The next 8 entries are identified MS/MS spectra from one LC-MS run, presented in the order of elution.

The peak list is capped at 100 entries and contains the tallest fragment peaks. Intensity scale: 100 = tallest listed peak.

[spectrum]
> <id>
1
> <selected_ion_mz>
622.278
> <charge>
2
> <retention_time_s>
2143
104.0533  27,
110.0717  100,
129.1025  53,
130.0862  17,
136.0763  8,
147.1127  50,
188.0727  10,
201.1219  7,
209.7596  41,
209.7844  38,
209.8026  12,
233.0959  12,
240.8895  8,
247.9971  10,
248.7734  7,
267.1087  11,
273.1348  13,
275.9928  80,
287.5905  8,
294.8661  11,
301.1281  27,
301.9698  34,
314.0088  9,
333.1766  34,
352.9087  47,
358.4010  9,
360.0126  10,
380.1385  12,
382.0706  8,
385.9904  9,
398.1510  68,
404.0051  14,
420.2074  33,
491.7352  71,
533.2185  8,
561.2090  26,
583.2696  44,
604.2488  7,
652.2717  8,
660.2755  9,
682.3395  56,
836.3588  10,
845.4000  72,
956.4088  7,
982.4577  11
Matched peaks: {"y1 +K": 147.1127, "y3 +GE": 333.1766, "y4 +S": 420.2074, "y5 +Y": 583.2696, "y6 +V": 682.3395, "y7 +Y": 845.4000, "y8 +H": 982.4577, "y8++": 491.7352, "b3 +MEH": 398.1510, "b4 +Y": 561.2090, "b5 +V": 660.2755, "y1-H2O": 129.1025, "y1-NH3": 130.0862, "b3-H2O": 380.1385, "a2": 233.0959, "a4": 533.2185, "EH internal": 267.1087, "HY-CO internal": 273.1348, "HY internal": 301.1281, "imm. M": 104.0533, "imm. H": 110.0717, "imm. Y": 136.0763}
Proposed peptide: MEHYVYSGEK with an M+1 precursor
Probability: 99%
Alternative assignments: none close
Formula: C55H79N13O18S
Explained intensity: 65%
Observed mass: 1242.541 Da (M+1 peak)

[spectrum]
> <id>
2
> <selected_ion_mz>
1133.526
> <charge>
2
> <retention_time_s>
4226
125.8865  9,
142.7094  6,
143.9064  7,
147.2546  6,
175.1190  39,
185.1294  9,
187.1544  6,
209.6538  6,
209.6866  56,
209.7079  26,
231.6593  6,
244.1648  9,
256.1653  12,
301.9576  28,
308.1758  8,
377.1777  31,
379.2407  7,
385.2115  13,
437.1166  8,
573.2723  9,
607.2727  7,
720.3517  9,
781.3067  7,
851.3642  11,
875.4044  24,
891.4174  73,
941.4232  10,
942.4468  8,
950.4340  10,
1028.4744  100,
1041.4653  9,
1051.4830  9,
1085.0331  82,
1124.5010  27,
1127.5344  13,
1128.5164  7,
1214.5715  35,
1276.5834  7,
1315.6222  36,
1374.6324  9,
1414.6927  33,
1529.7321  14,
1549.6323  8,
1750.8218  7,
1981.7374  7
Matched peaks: {"y1 +R": 175.1190, "y3 +SD": 377.1777, "y5 +TE": 607.2727, "y6 +L": 720.3517, "y8 +GN": 891.4174, "y9 +H": 1028.4744, "y10 +V": 1127.5344, "y11 +S": 1214.5715, "y12 +T": 1315.6222, "y13 +V": 1414.6927, "y14 +D": 1529.7321, "y16++ +GY": 875.4044, "b2 +AL": 185.1294, "b3 +A": 256.1653, "b4 +E": 385.2115, "b6 +MG": 573.2723, "b8 +YD": 851.3642, "b9 +V": 950.4340, "b10 +T": 1051.4830, "b13 +SVH": 1374.6324, "parent-NH3++": 1124.5010}
Proposed peptide: ALAEMGYDVTSVHGNLTESDR with an M+1 precursor
Probability: 99%
Alternative assignments: none close
Formula: C94H149N27O36S
Explained intensity: 61%
Observed mass: 2265.037 Da (M+1 peak)

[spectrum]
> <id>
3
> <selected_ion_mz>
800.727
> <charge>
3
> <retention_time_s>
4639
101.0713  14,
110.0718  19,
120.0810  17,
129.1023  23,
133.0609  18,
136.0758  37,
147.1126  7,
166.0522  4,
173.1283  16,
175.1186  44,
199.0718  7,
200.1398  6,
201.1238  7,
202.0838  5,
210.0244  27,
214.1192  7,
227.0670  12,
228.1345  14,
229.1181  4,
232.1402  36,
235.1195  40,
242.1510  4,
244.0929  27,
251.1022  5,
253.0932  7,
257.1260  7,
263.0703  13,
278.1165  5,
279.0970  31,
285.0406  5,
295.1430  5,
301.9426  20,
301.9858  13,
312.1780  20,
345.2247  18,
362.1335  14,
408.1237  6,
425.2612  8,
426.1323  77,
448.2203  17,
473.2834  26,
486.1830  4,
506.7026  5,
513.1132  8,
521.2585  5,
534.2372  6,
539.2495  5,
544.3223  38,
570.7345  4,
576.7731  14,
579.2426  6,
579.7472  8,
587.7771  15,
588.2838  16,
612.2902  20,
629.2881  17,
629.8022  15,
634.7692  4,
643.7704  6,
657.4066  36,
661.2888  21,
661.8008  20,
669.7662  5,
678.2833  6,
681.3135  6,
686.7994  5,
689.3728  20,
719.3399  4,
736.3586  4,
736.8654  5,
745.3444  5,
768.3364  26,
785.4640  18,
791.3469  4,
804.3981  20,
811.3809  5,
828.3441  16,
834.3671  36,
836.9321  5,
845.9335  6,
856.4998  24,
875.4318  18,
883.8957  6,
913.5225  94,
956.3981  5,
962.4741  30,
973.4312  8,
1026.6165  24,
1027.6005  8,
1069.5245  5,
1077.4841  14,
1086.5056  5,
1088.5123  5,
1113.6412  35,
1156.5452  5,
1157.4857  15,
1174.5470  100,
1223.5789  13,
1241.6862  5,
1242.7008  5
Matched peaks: {"y1 +R": 175.1186, "y2 +G": 232.1402, "y3 +L": 345.2247, "y4 +Q": 473.2834, "y5 +A": 544.3223, "y6 +L": 657.4066, "y7 +Q": 785.4640, "y8 +A": 856.4998, "y9 +G": 913.5225, "y10 +L": 1026.6165, "y11 +S": 1113.6412, "y12 +Q": 1241.6862, "b2 +HP": 235.1195, "b6": 534.2372, "b7 +F": 681.3135, "b8 +M[Oxidation]": 828.3441, "b11 +SNQ": 1157.4857, "b11++": 579.2426, "b13++ +QS": 686.7994, "b10-NH3++": 506.7026, "b11-NH3++": 570.7345, "b12-NH3++": 634.7692, "b13-NH3++": 678.2833, "LGA internal": 242.1510, "GAQ internal": 257.1260, "imm. Q": 101.0713, "imm. H": 110.0718, "imm. F": 120.0810, "b11++ 13C": 579.7472}
Proposed peptide: HPGAGNFM[Oxidation]SNQQSLGAQLAQLGR with an M+2 precursor
Probability: 90%
Alternative assignments: HPGAGNFM[Oxidation]SNQQ[Deamidated]SLGAQLAQLGR with an M+1 precursor [5%]
The extra dalton could be deamidation or an isotope peak.
Formula: C100H160N34O33S
Explained intensity: 37%
Observed mass: 2399.159 Da (M+2 peak)

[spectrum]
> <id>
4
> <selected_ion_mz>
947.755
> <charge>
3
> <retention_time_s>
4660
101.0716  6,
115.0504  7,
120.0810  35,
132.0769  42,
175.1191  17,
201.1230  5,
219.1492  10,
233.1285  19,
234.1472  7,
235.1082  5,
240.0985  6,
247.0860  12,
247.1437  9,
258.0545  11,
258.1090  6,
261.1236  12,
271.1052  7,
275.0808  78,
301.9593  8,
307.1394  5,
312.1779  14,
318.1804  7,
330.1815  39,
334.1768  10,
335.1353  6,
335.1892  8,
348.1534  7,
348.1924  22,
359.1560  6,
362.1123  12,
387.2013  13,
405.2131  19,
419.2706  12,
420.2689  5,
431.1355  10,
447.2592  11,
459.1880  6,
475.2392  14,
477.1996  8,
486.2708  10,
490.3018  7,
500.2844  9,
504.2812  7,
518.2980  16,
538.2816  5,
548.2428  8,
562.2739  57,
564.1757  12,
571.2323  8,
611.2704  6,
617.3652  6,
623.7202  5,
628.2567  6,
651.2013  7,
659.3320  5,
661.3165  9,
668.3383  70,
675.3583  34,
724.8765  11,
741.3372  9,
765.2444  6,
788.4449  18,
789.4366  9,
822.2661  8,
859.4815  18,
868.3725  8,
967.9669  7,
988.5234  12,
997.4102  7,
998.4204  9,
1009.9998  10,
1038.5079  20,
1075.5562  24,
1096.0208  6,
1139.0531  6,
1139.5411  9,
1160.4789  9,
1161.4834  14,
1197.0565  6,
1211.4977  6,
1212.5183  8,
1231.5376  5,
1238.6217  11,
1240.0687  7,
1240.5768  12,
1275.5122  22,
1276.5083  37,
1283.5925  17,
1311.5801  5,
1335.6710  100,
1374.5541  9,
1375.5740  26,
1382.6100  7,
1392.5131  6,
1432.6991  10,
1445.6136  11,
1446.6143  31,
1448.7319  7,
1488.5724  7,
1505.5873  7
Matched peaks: {"y1 +R": 175.1191, "y2 +H": 312.1779, "y3 +Y": 475.2392, "y4 +S": 562.2739, "y5 +I": 675.3583, "y6 +L": 788.4449, "y7 +A": 859.4815, "y8 +E": 988.5234, "y9 +S": 1075.5562, "y9++": 538.2816, "y10 +Y": 1238.6217, "y11 +P": 1335.6710, "y11++": 668.3383, "y12 +L": 1448.7319, "y12++": 724.8765, "y17++": 1009.9998, "y18++ +G": 1038.5079, "y20++ +SN": 1139.0531, "y22++ +SD": 1240.0687, "y23++ +S": 1283.5925, "b2 +NC[Carbamidomethyl]": 275.0808, "b3 +S": 362.1123, "b5 +SD": 564.1757, "b6 +S": 651.2013, "b7 +N": 765.2444, "b8 +G": 822.2661, "b13": 1392.5131, "b14 +L": 1505.5873, "y11-H2O++": 659.3320, "b2-NH3": 258.0545, "b4-H2O": 431.1355, "b14-NH3": 1488.5724, "a2": 247.0860, "IS internal": 201.1230, "PY-CO internal": 233.1285, "EQ-H2O internal": 240.0985, "EQ internal": 258.1090, "PY internal": 261.1236, "PYS internal": 348.1534, "TEQ internal": 359.1560, "PYSE internal": 477.1996, "PDTEQ internal": 571.2323, "PYSEAL internal": 661.3165, "imm. Q": 101.0716, "y22++ 13C": 1240.5768}
Proposed peptide: NC[Carbamidomethyl]SSDSNGPDTEQLPYSEALISYHR with an M+1 precursor
Probability: 98%
Alternative assignments: none close
Formula: C118H178N34O46S
Explained intensity: 54%
Observed mass: 2840.243 Da (M+1 peak)

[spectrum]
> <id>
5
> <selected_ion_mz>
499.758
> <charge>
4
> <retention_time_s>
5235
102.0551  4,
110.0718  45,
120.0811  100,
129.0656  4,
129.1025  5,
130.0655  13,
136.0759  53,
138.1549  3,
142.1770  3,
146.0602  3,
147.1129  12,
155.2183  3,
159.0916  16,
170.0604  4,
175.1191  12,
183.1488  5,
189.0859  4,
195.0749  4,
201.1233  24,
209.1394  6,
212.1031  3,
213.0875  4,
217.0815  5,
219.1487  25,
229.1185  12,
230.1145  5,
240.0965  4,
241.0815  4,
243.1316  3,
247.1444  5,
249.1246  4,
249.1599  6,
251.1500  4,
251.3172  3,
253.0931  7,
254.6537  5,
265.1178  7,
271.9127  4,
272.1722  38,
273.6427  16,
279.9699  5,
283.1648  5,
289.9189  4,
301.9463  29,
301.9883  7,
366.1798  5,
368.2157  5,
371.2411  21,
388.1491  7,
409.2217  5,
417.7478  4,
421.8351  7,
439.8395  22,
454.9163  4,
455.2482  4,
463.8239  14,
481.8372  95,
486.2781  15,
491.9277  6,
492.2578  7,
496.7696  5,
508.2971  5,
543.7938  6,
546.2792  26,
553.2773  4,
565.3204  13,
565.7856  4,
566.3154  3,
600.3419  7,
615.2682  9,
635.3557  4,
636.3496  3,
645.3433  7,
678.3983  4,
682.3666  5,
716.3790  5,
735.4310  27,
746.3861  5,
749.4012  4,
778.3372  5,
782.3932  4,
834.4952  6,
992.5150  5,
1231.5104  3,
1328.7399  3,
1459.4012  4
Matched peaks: {"y1 +R": 175.1191, "y2 +P": 272.1722, "y3 +V": 371.2411, "y4 +H": 508.2971, "y4++": 254.6537, "y5 +G": 565.3204, "y5++": 283.1648, "y6 +L": 678.3983, "y7 +G": 735.4310, "y7++": 368.2157, "y8 +V": 834.4952, "y8++": 417.7478, "y9++ +H": 486.2781, "y10++ +D": 543.7938, "y11++ +L": 600.3419, "y12+++ +Y": 454.9163, "y13++ +E": 746.3861, "b2-H2O": 240.0965, "b2-NH3": 241.0815, "b3-NH3": 388.1491, "b5-H2O": 615.2682, "b6-H2O": 778.3372, "a2": 230.1145, "VE-CO internal": 201.1233, "FV-CO internal": 219.1487, "VE internal": 229.1185, "FV internal": 247.1444, "DH internal": 253.0931, "LDH internal": 366.1798, "imm. E": 102.0551, "imm. H": 110.0718, "imm. F": 120.0811, "imm. Y": 136.0759, "y12+++ 13C": 455.2482}
Proposed peptide: QEFVEYLDHVGLGHVPR with an M+1 precursor
Probability: 99%
Alternative assignments: none close
Formula: C91H135N25O26
Explained intensity: 54%
Observed mass: 1995.003 Da (M+1 peak)

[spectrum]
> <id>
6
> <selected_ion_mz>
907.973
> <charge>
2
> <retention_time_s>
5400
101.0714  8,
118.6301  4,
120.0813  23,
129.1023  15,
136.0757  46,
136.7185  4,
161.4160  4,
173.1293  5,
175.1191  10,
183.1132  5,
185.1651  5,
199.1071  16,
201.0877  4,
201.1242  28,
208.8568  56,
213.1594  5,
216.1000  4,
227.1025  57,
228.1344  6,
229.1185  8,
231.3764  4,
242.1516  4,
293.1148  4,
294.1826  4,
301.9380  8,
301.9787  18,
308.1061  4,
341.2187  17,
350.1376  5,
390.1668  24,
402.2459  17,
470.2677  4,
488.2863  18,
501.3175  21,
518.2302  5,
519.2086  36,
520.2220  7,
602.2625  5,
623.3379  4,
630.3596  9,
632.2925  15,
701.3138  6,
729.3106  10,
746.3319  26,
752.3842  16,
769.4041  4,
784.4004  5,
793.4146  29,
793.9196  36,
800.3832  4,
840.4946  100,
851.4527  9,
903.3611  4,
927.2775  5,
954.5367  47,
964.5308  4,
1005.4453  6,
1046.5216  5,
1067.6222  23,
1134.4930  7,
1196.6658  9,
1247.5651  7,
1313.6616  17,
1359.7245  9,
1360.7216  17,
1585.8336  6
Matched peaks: {"y1 +R": 175.1191, "y3 +QV": 402.2459, "y4 +V": 501.3175, "y5 +E": 630.3596, "y7 +PL": 840.4946, "y8 +N": 954.5367, "y9 +L": 1067.6222, "y10 +E": 1196.6658, "y11 +Y": 1359.7245, "y13 +PE": 1585.8336, "y13++": 793.4146, "b2 +EV": 229.1185, "b6-H2O": 729.3106, "a2": 201.1242, "PEY internal": 390.1668, "PEYE internal": 519.2086, "PEYEL internal": 632.2925, "PEYELN internal": 746.3319, "imm. Q": 101.0714, "imm. Y": 136.0757, "y13++ 13C": 793.9196, "y11 13C": 1360.7216}
Proposed peptide: EVPEYELNPLEVQVR with an M+1 precursor
Probability: 99%
Alternative assignments: none close
Formula: C81H128N20O27
Explained intensity: 56%
Observed mass: 1813.931 Da (M+1 peak)

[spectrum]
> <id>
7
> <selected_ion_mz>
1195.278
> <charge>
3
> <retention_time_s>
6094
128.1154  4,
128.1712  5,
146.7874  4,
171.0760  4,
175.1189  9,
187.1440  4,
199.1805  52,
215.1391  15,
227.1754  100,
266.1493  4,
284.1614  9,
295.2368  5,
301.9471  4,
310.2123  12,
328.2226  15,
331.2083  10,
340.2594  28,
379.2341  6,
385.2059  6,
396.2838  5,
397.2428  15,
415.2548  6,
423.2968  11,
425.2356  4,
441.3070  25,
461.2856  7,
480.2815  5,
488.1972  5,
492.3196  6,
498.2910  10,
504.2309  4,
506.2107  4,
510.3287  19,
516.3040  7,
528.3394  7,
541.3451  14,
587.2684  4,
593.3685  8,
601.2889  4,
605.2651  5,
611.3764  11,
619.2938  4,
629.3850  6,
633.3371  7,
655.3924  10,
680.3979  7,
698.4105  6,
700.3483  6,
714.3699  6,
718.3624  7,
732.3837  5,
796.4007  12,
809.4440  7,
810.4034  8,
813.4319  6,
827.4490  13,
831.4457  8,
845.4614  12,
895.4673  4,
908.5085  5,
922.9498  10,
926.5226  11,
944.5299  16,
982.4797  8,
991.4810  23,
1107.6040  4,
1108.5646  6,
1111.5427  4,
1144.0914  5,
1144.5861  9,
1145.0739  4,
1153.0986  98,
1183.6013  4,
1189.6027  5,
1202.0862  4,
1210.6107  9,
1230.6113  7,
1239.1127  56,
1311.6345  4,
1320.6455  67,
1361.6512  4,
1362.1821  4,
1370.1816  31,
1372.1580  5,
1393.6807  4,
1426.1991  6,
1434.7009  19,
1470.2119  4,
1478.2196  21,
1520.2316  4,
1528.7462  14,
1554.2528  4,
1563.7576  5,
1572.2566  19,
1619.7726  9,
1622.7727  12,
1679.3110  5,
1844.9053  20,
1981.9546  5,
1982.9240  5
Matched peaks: {"y1 +R": 175.1189, "y3 +GV": 331.2083, "y5 +PI": 541.3451, "y6 +N": 655.3924, "y12": 1393.6807, "y14 +PE": 1619.7726, "y16 +PQ": 1844.9053, "y16++": 922.9498, "y17 +H": 1981.9546, "y17++": 991.4810, "y20++ +PLI": 1153.0986, "y21++ +D": 1210.6107, "y22++ +G": 1239.1127, "y23++ +Y": 1320.6455, "y24++ +V": 1370.1816, "y25++ +E": 1434.7009, "y26++ +S": 1478.2196, "y27++ +T": 1528.7462, "y28++ +S": 1572.2566, "y29++ +T": 1622.7727, "y30++ +L": 1679.3110, "b2 +IL": 227.1754, "b3 +L": 340.2594, "b4 +T": 441.3070, "b5 +S": 528.3394, "b6 +T": 629.3850, "b8 +SE": 845.4614, "b9 +V": 944.5299, "b10 +Y": 1107.6040, "y17-H2O++": 982.4797, "y20-H2O++": 1144.0914, "y20-NH3++": 1144.5861, "y21-NH3++": 1202.0862, "y22-NH3++": 1230.6113, "y23-H2O++": 1311.6345, "y25-NH3++": 1426.1991, "y27-NH3++": 1520.2316, "y28-NH3++": 1563.7576, "b4-H2O": 423.2968, "b5-H2O": 510.3287, "b6-H2O": 611.3764, "b7-H2O": 698.4105, "b8-H2O": 827.4490, "b9-H2O": 926.5226, "a2": 199.1805, "parent-NH3+++": 1189.6027, "LT-CO internal": 187.1440, "LT internal": 215.1391, "LLT-H2O internal": 310.2123, "LLT internal": 328.2226, "LLTS internal": 415.2548, "PLIH internal": 461.2856}
Proposed peptide: ILLTSTSEVYGDPLIHPQPESYW[Dioxidation]GNVNPIGVR
Probability: 85%
Alternative assignments: none close
Formula: C162H247N41O51
Explained intensity: 77%
Observed mass: 3582.812 Da

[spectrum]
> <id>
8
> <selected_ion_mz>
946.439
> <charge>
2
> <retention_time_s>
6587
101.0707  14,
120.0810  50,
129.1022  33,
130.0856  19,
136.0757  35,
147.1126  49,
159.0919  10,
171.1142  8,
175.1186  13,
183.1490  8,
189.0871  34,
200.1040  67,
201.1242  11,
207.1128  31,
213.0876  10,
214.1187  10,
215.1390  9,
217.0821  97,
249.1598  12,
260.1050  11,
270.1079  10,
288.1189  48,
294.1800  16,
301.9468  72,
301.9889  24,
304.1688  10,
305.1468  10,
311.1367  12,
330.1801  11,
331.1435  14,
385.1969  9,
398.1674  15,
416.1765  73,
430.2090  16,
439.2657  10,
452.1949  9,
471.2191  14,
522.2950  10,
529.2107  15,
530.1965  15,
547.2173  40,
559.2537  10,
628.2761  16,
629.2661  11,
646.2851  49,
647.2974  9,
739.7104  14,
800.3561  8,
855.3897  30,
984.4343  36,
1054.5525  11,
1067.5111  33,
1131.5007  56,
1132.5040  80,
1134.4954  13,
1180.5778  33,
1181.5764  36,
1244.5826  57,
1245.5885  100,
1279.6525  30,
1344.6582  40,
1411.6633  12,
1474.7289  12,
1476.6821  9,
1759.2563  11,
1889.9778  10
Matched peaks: {"y1 +K": 147.1126, "y2 +F": 294.1800, "y4 +DL": 522.2950, "y7 +AM[Oxidation]D": 855.3897, "y8 +E": 984.4343, "y9 +F": 1131.5007, "y10 +I": 1244.5826, "b2 +SE": 217.0821, "b3 +A": 288.1189, "b4 +Q": 416.1765, "b5 +M": 547.2173, "b6 +V": 646.2851, "y1-H2O": 129.1022, "y1-NH3": 130.0856, "y11-CH4SO": 1279.6525, "b3-H2O": 270.1079, "b4-H2O": 398.1674, "b5-H2O": 529.2107, "b6-H2O": 628.2761, "a2": 189.0871, "AQ internal": 200.1040, "QM internal": 260.1050, "AQM internal": 331.1435, "AQMV internal": 430.2090, "imm. Q": 101.0707, "imm. F": 120.0810, "y9 13C": 1132.5040, "y10 13C": 1245.5885}
Proposed peptide: SEAQMVIFEAM[Oxidation]DDLFK with an M+2 precursor
Probability: 99%
Alternative assignments: none close
Formula: C83H128N18O28S2
Explained intensity: 63%
Observed mass: 1890.863 Da (M+2 peak)

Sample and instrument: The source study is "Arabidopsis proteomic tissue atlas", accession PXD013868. The sample analysed here came from Arabidopsis thaliana. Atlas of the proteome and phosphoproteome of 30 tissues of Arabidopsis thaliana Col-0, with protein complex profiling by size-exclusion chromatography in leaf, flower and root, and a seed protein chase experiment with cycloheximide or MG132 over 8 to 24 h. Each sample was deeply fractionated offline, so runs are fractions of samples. Conditions of this sample: strain: Columbia-0; genotype: wild type. Proteins were cut into peptides with trypsin. Instrument: Q Exactive HF (fragmentation by HCD).